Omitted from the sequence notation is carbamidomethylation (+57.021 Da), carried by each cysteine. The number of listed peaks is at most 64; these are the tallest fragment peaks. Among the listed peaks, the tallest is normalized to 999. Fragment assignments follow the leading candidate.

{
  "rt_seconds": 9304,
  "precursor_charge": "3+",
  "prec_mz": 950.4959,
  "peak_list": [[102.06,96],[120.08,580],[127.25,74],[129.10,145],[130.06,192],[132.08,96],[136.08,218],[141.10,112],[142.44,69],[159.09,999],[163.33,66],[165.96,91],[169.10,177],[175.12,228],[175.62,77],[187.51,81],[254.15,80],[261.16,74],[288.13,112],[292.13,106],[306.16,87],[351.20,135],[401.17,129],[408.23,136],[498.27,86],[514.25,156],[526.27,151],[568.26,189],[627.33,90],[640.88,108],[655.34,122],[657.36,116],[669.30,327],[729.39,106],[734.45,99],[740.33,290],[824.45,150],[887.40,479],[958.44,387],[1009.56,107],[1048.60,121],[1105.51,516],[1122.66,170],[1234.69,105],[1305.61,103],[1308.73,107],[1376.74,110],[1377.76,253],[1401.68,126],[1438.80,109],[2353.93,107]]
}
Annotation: [(159.09, "immonium W"), (120.08, "immonium F"), (1105.51, "y10"), (887.40, "y8"), (958.44, "y9"), (669.30, "y6"), (740.33, "y7"), (568.26, "y5"), (1122.66, "b10-H2O"), (526.27, "b5-H2O"), (129.10, "y1-H2O"), (408.23, "y4"), (351.20, "y3"), (657.36, "b6"), (1308.73, "b11-H2O"), (1305.61, "y12"), (102.06, "a1"), (261.16, "FI internal")]
Peptide matches:
- EPLGFIKILEWFASIFAFATCGGFK [probable, 90%]
Modifications: only the fixed ones
Neutral mass: 2848.466 Da

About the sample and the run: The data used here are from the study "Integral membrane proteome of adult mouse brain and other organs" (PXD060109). Sample species: Mus musculus. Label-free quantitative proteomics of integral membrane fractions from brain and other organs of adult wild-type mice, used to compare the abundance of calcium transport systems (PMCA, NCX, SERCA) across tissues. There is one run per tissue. Recorded for this sample: genotype: wild type; material: kidney; extract: integral membrane fraction (carbonate-extracted); time: adult. The digestion used trypsin.